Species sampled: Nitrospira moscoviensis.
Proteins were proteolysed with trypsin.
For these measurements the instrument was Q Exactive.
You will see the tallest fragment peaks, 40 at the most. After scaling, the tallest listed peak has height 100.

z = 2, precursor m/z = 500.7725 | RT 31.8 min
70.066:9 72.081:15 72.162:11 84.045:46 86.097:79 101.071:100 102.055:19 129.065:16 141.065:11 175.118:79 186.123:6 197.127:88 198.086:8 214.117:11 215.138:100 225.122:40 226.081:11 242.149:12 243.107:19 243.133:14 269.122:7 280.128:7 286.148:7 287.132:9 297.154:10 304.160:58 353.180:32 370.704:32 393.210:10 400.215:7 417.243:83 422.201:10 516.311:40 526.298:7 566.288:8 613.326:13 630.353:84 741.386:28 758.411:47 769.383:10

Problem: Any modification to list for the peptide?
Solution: Nope.

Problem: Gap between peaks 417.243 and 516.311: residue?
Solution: Here the gap is 99.068, a match for valine (V) with its residue mass of 99.068.

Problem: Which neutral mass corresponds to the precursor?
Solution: Subtract 1.00728 from the m/z and multiply the result by 2: 999.530 Da.

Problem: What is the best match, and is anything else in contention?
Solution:
- ELQNVIER (secure)

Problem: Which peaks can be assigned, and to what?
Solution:
72.081: V immonium
84.045: E-H2O immonium
86.097: L/I immonium
101.071: Q immonium
102.055: a1
175.118: y1
186.123: int. NV-CO
214.117: int. NV
215.138: a2
225.122: b2-H2O
242.149: int. LQ
243.107: int. QN
243.133: b2
286.148: y2-H2O
287.132: y2-NH3
304.160: y2
353.180: b3-H2O
370.704: y6-H2O++
400.215: y3-NH3
417.243: y3
516.311: y4
566.288: b5-H2O
613.326: y5-NH3
630.353: y5
741.386: y6-NH3
758.411: y6

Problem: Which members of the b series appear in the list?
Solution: b2.

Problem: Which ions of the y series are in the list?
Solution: y1, y2, y3, y4, y5 and y6.